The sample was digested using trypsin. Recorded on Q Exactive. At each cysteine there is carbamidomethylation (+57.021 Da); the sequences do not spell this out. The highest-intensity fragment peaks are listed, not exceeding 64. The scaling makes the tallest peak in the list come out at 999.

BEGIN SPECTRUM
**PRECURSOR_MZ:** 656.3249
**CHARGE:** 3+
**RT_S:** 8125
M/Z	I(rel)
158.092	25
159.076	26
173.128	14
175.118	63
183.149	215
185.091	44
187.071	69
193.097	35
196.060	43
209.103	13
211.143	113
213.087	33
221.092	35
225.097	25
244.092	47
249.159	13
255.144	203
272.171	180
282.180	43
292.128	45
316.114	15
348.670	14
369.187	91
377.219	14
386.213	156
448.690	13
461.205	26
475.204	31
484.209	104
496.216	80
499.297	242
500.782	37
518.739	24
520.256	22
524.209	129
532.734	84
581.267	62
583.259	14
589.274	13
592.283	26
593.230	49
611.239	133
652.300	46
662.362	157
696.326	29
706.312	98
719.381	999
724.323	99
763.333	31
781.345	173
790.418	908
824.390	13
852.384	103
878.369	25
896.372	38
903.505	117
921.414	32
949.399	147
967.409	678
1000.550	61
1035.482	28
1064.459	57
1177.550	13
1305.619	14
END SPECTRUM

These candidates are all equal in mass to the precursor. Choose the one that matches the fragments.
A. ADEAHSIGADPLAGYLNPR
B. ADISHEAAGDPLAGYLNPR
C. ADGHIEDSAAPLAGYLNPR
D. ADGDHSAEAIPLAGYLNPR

The answer is A. Matches among the b and y ions: 23 for A, 20 for B, 21 for C and 19 for D.

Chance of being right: 0.99
Marked peaks: y(1)-NH3 158.09, a(2) 159.08, y(1) 175.12, internal PL-CO 183.15, internal DP-CO 185.09, b(2) 187.07, internal GY-CO 193.10, internal AH 209.10, internal PL 211.14, internal DP 213.09, internal GY 221.09, internal HS 225.10, internal GAD 244.09, y(2)-NH3 255.14, y(2) 272.17, internal PLA 282.18, internal AGY 292.13, b(3) 316.11, y(3)-NH3 369.19, y(3) 386.21, b(10)-H2O^2 475.20, b(10)^2 484.21, a(5) 496.22, y(4) 499.30, y(9)^2 500.78, b(5) 524.21, b(11)^2 532.73, b(12)^2 589.27, b(6)-H2O 593.23, b(6) 611.24, y(5) 662.36, a(7) 696.33, b(7)-H2O 706.31, y(6) 719.38, b(7) 724.32, b(8)-H2O 763.33, b(8) 781.35, y(7) 790.42, a(9) 824.39, b(9) 852.38, y(8) 903.51, b(10)-H2O 949.40, b(10) 967.41, y(9) 1000.55, b(11) 1064.46, b(12) 1177.55